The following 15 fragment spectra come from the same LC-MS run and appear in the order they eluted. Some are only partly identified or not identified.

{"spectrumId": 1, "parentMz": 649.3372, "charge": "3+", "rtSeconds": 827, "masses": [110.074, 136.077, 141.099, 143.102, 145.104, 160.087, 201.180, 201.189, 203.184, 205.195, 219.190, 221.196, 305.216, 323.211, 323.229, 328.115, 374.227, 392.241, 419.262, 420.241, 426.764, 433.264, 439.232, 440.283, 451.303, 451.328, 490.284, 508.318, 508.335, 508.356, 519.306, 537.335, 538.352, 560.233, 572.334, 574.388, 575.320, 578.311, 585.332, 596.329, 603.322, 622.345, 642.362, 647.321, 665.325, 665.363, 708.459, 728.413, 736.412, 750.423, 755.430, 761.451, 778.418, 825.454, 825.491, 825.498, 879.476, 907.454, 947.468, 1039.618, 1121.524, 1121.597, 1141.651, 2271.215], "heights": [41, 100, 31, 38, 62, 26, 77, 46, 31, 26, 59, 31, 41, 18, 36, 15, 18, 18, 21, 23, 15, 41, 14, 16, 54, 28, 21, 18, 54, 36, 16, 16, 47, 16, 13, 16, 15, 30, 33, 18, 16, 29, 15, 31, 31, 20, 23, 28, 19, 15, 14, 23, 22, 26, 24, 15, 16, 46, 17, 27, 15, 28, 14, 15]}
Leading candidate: (itraq8)-GGEDIMGSSK(itraq8)GGSR (confidence 0.20) or (itraq8)-DNRDNSDSSISK(itraq8) (confidence 0.05)
The evidence is split between these peptides.
Peak identities, assuming the first: 160.087 = y_3 2+, 419.262 = b_2, 642.362 = y_10 2+, 907.454 = b_6

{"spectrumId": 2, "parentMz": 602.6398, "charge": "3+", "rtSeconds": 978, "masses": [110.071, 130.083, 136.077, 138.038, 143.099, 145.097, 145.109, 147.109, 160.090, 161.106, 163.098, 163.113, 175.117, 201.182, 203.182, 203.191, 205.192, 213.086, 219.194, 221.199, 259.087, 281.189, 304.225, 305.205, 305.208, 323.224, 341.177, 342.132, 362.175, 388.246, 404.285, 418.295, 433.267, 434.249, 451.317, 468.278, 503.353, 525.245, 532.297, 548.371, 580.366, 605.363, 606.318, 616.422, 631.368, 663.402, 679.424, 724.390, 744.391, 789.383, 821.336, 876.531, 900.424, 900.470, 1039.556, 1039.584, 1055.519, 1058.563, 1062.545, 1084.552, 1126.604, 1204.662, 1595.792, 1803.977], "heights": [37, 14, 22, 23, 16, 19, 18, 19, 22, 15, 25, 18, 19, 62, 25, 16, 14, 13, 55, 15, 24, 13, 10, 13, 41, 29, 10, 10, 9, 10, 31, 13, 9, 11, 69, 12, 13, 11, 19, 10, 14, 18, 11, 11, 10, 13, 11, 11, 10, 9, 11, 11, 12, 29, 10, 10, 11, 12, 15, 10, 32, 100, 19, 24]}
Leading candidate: unknown

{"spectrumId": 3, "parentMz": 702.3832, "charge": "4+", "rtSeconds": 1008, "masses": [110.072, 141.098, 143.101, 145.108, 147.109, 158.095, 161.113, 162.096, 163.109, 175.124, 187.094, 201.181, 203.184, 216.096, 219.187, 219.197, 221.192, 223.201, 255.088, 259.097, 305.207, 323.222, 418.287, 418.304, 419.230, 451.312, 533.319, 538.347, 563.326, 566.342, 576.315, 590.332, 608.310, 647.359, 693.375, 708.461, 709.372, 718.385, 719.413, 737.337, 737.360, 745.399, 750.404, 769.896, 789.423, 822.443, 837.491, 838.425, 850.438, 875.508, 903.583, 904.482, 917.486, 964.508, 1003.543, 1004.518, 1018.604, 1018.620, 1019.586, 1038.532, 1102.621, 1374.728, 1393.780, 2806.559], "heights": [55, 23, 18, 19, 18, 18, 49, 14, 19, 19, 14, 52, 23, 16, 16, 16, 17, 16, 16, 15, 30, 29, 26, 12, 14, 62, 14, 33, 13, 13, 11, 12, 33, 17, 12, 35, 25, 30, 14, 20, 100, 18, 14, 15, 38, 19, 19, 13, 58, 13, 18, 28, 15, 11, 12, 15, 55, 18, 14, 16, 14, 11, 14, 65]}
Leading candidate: not identified

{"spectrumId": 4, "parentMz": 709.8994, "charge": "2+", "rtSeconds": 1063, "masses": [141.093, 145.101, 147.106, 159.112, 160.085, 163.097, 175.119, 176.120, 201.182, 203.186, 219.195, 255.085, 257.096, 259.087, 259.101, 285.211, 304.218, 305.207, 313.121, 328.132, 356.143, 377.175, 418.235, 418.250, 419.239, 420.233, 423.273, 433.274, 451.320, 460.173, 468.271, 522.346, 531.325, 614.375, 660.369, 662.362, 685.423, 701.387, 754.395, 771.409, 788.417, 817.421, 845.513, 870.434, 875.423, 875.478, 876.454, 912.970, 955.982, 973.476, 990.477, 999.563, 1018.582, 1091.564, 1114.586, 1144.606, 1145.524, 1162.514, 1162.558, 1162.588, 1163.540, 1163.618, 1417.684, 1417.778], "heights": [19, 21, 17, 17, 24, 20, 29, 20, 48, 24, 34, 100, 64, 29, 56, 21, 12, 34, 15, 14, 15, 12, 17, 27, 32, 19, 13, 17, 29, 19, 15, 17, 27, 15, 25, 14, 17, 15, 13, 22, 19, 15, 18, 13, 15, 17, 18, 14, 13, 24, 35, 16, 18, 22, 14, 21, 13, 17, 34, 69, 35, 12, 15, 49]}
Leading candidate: no peptide assigned

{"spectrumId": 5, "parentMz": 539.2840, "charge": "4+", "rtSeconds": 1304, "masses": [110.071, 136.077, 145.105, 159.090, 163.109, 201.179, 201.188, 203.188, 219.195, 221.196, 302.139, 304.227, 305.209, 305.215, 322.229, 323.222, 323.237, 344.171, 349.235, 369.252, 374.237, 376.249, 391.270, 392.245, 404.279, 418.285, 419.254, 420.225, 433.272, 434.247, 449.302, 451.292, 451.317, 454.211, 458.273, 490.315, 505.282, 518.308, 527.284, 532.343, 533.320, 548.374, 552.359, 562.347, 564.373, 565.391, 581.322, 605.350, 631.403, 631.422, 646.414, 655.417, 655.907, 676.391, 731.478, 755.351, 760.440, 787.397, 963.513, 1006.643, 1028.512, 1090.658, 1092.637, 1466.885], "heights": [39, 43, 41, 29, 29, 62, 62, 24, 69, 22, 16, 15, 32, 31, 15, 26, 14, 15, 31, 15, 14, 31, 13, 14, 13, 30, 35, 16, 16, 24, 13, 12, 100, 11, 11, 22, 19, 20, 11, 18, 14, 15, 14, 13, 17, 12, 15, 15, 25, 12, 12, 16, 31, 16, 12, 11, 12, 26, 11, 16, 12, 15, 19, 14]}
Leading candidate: no peptide assigned

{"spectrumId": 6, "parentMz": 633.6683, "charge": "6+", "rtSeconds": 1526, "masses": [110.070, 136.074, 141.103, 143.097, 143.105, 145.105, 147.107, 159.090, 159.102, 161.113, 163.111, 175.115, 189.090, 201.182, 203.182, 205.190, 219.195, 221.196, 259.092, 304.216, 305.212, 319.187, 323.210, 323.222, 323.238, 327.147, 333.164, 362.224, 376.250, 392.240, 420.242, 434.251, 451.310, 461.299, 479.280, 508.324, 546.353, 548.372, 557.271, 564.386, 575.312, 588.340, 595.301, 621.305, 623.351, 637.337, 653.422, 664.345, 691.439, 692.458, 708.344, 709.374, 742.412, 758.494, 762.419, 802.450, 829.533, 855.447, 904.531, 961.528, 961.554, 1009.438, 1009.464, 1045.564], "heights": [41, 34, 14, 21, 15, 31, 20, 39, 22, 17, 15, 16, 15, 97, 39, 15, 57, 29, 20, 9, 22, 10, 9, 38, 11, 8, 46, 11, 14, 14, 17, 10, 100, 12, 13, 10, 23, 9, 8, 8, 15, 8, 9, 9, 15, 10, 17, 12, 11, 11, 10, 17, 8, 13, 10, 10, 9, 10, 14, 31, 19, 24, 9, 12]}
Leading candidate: not identified

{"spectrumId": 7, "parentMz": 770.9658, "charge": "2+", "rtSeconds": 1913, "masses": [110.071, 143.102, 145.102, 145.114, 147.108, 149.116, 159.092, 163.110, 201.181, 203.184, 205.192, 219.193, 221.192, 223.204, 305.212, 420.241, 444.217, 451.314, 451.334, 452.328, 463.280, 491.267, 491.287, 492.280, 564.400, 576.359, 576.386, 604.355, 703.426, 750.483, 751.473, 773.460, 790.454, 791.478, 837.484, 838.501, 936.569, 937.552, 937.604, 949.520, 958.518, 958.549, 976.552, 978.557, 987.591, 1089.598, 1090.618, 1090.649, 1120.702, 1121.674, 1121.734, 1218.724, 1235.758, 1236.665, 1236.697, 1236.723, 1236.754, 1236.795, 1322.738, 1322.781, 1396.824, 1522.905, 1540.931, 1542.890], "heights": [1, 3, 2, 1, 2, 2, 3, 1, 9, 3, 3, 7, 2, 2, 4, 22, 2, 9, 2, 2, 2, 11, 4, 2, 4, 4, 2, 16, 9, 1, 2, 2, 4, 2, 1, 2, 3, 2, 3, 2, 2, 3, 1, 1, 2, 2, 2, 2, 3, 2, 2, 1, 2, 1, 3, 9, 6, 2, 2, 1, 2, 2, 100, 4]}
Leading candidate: (itraq8)-DAIVSWIK(itraq8) with an M+1 precursor (confidence 0.85)
Formula: C58[13C]14H118N16[15N]2O18 | Calculated mass: 1538.9282 Da
Peak identities: 159.092 = imm. W, 305.212 = cleaved tag, 420.241 = b_1, 451.314 = y_1, 463.280 = a_2, 491.267 = b_2, 564.400 = y_2, 576.359 = a_3, 604.355 = b_3, 703.426 = b_4, 750.483 = y_3, 790.454 = b_5, 936.569 = y_5, 958.518 = b_6-H2O, 976.552 = b_6, 1120.702 = y_7

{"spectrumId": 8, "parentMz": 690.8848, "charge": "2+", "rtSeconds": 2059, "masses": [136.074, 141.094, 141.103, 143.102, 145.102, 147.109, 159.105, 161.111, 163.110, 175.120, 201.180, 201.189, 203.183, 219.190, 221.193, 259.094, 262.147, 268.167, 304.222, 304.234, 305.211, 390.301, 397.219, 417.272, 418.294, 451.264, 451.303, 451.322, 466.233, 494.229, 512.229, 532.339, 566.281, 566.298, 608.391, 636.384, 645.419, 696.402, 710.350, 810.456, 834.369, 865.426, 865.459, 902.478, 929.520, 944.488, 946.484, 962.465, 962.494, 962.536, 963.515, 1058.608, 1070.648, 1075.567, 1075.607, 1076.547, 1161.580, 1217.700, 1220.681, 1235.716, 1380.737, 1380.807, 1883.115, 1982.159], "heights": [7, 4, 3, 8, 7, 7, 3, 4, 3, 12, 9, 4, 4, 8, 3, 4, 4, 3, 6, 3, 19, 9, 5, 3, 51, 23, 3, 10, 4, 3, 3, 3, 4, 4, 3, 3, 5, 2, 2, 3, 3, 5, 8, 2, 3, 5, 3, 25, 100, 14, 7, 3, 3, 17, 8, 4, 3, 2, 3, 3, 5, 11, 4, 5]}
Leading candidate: not identified

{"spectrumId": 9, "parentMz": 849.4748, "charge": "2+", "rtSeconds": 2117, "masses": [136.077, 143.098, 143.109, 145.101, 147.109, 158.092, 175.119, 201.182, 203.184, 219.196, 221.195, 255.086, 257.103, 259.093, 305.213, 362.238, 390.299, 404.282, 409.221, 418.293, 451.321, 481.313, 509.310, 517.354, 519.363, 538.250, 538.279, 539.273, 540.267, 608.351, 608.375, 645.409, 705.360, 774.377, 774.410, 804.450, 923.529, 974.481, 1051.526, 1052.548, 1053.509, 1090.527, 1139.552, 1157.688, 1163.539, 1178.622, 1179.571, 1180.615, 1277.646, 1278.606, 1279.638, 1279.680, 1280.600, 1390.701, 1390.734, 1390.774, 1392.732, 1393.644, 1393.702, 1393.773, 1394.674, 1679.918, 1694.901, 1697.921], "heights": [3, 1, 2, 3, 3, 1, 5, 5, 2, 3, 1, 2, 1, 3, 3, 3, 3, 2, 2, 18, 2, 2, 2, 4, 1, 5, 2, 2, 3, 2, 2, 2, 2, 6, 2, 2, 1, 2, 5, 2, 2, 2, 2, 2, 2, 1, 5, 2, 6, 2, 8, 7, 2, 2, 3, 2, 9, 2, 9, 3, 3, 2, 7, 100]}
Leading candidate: not identified

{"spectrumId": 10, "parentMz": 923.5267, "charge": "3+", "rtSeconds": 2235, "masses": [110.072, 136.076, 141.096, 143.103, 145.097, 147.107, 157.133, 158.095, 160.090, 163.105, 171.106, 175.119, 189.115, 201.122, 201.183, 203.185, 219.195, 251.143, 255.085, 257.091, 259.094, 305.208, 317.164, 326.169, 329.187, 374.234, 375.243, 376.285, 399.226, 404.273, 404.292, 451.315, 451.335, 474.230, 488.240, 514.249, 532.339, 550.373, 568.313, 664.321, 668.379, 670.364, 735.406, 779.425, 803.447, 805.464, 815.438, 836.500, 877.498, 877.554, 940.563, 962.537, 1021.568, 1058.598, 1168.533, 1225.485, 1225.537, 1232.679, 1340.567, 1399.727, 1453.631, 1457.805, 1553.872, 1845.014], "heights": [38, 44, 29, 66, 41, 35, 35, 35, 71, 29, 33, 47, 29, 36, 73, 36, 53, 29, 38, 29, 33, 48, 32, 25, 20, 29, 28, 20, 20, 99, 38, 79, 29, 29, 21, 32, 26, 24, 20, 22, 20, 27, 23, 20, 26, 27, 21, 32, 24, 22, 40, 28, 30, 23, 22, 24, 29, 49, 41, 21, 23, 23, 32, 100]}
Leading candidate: no confident match

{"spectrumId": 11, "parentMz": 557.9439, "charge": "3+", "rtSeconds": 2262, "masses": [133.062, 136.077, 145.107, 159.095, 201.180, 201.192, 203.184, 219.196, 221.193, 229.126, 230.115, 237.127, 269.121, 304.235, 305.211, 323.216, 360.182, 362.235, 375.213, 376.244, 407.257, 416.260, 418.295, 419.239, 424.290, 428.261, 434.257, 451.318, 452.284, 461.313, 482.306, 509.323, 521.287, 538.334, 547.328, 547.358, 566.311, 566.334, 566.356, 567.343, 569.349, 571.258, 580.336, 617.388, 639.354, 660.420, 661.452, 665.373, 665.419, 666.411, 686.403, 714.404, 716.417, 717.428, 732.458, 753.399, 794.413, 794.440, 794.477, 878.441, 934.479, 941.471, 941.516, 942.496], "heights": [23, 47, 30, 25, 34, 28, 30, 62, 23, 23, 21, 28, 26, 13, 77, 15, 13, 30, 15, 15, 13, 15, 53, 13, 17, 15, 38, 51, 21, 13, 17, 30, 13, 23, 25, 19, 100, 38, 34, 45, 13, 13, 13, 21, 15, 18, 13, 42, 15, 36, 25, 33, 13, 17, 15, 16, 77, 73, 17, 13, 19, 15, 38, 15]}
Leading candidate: no peptide assigned

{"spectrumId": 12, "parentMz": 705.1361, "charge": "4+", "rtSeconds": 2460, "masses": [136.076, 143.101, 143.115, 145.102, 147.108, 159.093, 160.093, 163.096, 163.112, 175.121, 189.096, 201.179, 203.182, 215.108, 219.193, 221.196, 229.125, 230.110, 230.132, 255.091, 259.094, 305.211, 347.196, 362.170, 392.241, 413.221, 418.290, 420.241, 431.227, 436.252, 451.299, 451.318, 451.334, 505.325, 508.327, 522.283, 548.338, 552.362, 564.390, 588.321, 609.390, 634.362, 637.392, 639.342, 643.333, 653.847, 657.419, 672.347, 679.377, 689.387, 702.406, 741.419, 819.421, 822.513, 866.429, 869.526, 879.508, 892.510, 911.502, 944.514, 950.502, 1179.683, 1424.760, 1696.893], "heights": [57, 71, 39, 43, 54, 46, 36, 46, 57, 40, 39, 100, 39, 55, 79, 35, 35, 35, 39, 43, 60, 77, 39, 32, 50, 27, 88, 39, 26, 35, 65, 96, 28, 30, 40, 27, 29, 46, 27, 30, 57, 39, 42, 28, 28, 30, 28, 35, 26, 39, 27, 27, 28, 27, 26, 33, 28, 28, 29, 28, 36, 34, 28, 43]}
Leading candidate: unidentified

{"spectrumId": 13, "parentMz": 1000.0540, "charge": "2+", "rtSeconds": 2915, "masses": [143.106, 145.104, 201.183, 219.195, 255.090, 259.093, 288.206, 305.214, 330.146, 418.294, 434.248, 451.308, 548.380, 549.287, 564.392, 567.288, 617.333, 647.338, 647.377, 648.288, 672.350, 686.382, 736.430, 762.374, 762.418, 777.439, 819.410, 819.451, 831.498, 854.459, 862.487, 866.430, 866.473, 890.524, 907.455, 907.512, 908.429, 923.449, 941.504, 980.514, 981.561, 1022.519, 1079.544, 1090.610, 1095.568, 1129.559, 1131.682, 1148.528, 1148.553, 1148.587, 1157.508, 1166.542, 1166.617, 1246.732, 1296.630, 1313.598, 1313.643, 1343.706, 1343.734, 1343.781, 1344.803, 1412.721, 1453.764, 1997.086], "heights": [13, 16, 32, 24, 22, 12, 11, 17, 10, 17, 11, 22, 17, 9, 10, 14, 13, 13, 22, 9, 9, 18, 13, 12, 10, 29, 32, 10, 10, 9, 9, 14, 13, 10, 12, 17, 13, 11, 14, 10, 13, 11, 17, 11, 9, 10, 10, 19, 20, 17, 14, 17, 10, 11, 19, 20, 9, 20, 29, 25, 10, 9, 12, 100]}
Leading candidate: not identified

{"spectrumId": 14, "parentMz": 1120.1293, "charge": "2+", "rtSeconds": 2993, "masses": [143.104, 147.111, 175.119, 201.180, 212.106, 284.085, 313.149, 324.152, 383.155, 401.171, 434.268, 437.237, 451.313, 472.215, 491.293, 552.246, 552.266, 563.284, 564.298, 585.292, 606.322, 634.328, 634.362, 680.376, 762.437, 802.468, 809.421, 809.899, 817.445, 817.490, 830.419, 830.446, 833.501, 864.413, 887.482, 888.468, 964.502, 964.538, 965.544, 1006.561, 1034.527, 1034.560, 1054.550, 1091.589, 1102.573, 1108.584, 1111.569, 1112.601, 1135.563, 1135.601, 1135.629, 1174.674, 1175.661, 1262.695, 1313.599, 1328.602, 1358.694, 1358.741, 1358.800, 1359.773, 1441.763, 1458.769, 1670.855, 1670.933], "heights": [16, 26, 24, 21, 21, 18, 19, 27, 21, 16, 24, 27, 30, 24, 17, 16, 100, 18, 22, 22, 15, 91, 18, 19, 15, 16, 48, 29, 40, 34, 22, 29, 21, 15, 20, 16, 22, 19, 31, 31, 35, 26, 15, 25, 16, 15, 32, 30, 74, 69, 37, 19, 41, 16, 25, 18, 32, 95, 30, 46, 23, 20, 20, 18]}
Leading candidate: unidentified

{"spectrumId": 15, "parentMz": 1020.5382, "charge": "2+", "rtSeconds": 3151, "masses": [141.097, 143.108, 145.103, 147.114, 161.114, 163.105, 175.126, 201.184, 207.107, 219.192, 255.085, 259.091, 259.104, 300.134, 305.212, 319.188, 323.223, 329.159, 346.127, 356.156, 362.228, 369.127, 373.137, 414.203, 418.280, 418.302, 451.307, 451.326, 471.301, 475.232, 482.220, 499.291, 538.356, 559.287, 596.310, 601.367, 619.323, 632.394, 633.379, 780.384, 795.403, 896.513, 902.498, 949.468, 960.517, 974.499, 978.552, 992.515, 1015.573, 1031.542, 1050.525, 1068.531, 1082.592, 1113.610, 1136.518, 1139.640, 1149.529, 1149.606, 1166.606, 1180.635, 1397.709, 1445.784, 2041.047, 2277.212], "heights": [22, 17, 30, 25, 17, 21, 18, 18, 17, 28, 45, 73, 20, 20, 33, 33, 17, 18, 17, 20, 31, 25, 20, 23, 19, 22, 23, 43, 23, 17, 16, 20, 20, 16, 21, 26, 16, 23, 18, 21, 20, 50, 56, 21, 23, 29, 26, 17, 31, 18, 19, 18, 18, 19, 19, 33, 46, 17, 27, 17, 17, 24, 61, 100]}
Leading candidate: no reliable match

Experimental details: Organism of origin: Arachis hypogaea. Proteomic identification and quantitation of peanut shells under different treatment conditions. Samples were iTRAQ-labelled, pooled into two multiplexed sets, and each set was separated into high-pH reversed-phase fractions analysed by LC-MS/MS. The sample: run type: fraction series; material: shell; extract: high-pH reversed-phase peptide fraction; itraq channels: mixed treatment conditions. Digest: trypsin. Data were collected on TripleTOF 5600.